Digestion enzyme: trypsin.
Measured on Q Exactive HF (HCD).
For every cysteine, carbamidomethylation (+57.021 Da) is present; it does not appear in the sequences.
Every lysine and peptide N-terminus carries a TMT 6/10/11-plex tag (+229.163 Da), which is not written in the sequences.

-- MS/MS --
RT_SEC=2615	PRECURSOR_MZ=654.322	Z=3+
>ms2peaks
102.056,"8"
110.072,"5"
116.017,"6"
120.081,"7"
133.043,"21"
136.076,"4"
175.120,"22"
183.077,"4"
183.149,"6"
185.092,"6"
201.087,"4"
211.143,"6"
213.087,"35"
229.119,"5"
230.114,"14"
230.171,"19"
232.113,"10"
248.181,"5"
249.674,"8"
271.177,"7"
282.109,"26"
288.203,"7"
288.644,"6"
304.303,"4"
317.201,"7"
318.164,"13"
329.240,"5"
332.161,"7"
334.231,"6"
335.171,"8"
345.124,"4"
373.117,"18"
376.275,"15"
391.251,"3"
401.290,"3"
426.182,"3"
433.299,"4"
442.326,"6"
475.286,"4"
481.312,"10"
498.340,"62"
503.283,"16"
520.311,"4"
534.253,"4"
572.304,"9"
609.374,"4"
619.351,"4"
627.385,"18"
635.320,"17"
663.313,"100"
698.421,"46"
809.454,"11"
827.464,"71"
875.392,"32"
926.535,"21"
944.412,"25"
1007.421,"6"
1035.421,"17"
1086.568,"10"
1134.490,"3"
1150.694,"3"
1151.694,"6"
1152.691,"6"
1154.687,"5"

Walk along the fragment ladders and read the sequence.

The precursor's neutral mass is 1959.944 Da, given m/z 654.322 and charge 3+.

Reading the y ions from the C-terminus, with water plus a proton (19.018) as the start:
y1 175.120: +156.102 = R
y2 288.203: +113.083 = L/I
y3 401.290: +113.087 = L/I
y4 498.340: +97.050 = P
y5 627.385: +129.045 = E
y6 698.421: +71.036 = A
y7 827.464: +129.043 = E
y8 926.535: +99.071 = V
y9 1086.568: +160.033 = C(+57.02)
Last y ion to MH+: 874.38 = unidentified residues

Beginning at a proton (1.007), read the b ions from the N-terminus:
b1 317.201: +316.194 = S with the terminal +229.16
b2 503.283: +186.082 = W
b3 663.313: +160.030 = C(+57.02)
b5 875.392: +212.079 = a gap that fits D + P (order open)
b6 1035.421: +160.029 = C(+57.02)
b7 1134.490: +99.069 = V

Together the steps give SWC[212.079]CVEAEPLLR, with each open stretch written as its mass. Read L as L or I.

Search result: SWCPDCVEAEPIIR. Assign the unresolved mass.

The gap of 212.079 is PD, calculated 212.080.
Total: 1959.939 Da calculated, 1959.944 Da from the precursor.

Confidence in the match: 0.99
Matched peaks:
- 175.120: y1
- 288.203: y2
- 401.290: y3
- 498.340: y4
- 249.674: y4^2
- 627.385: y5
- 698.421: y6
- 827.464: y7
- 926.535: y8
- 1086.568: y9
- 317.201: b1
- 503.283: b2
- 663.313: b3
- 875.392: b5
- 1035.421: b6
- 1134.490: b7
- 271.177: y2-NH3
- 481.312: y4-NH3
- 609.374: y5-H2O
- 809.454: y7-H2O
- 475.286: a2
- 635.320: a3
- 183.077: internal EA-H2O
- 183.149: internal PI-CO
- 185.092: internal PD-CO
- 201.087: internal EA
- 211.143: internal PI
- 213.087: internal PD
- 229.119: internal VE
- 373.117: internal CPD
- 102.056: immonium E
- 133.043: immonium C(cam)
- 230.171: whole tag